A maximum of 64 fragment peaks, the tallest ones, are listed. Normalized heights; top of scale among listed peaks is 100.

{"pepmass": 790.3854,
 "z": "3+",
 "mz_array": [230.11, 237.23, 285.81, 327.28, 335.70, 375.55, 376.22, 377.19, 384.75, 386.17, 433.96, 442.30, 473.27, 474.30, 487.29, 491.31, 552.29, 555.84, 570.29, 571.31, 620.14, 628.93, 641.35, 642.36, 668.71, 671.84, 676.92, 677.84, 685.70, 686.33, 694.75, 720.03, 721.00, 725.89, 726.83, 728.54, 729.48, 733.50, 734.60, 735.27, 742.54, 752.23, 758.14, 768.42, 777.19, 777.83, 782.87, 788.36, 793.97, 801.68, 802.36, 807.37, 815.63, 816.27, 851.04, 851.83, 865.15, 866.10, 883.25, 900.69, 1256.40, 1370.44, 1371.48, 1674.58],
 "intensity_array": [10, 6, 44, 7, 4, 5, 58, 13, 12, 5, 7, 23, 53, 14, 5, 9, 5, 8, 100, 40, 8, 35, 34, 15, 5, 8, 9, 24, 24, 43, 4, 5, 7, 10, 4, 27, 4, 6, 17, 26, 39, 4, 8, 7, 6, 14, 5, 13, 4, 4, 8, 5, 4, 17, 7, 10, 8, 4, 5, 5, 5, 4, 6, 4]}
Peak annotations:
  570.29 y3
  376.22 y1
  473.27 y2
  285.81 y3^2
  571.31 y3 M+1
  742.54 b11-98^2
  628.93 b9-98^2
  641.35 y4
  735.27 b10^2
  677.84 b9^2
  685.70 b10-98^2
  442.30 b6-98^2
  816.27 b12-98^2
  642.36 y4 M+1
  474.30 y2 M+1
  377.19 y1 M+1
  788.36 y5
  384.75 b5-98^2
  851.83 b13-98^2
  725.89 b10-18^2
  491.31 b6^2
  758.14 p-98^3
  865.15 b12^2
  620.14 b8^2
  555.84 b7^2
  768.42 b5-98
  327.28 b4-98^2
  237.23 y2^2
  883.25 b6-98
  668.71 b9-18^2
  487.29 b2
  386.17 b1
  552.29 y3-18
  1256.40 b9-98
  752.23 y11^2
  694.75 y10^2
Possible sequences:
1) (+229.16)-RTPS(+79.97)DDEEDNLFAPPK(+229.16)	65%
2) (+229.16)-RT(+79.97)PSDDEEDNLFAPPK(+229.16)	35%
The peaks do not settle the modification site.
Neutral mass: 2368.134 Da

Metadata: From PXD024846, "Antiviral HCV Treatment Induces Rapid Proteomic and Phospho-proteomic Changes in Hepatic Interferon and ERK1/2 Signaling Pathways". The biological source of the sample is Homo sapiens. The study asks how the liver proteome and phosphoproteome change when chronic hepatitis C is treated with direct-acting antivirals. Paired liver biopsies from 8 patients, taken before and immediately after treatment, were TMT-labelled and analysed for global proteins and phosphopeptides. Sample conditions: material: liver biopsy; clinical group: chronic hepatitis C virus infection; treatment: before and after direct-acting antiviral therapy mixed in TMT plex. The measurements were made on Orbitrap Fusion. Fragment tolerance: 0.5 m/z.